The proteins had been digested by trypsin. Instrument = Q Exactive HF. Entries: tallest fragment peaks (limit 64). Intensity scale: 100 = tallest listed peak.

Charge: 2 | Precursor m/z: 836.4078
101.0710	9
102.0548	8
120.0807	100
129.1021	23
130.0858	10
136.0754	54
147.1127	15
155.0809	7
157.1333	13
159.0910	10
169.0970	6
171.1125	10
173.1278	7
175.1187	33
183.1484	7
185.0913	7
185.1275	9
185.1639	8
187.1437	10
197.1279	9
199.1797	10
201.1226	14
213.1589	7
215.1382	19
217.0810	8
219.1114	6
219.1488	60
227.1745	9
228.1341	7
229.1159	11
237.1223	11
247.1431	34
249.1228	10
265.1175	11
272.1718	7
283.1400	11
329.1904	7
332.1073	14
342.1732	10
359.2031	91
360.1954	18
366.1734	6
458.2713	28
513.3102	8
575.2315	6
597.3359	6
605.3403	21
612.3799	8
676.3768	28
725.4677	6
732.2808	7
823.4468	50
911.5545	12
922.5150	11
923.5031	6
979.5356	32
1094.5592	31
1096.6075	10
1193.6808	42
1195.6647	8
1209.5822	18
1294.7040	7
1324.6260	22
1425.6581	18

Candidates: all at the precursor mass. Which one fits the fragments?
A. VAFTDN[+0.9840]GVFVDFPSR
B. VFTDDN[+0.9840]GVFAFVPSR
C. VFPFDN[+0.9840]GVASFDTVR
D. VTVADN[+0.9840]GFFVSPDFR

Candidate B.

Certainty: 0.99
Interpreted peaks:
120.0807	Imm-F
175.1187	y1
185.0913	internal PS
197.1279	internal VP
217.0810	internal TD
219.1114	internal FA
219.1488	a2
247.1431	b2
249.1228	internal FT
332.1073	internal TDD
342.1732	y3-NH3
359.2031	y3
458.2713	y4
605.3403	y5
676.3768	y6
732.2808	b7-H2O
823.4468	y7
922.5150	y8
979.5356	y9
1094.5592	y10
1209.5822	y11
1324.6260	y12
1425.6581	y13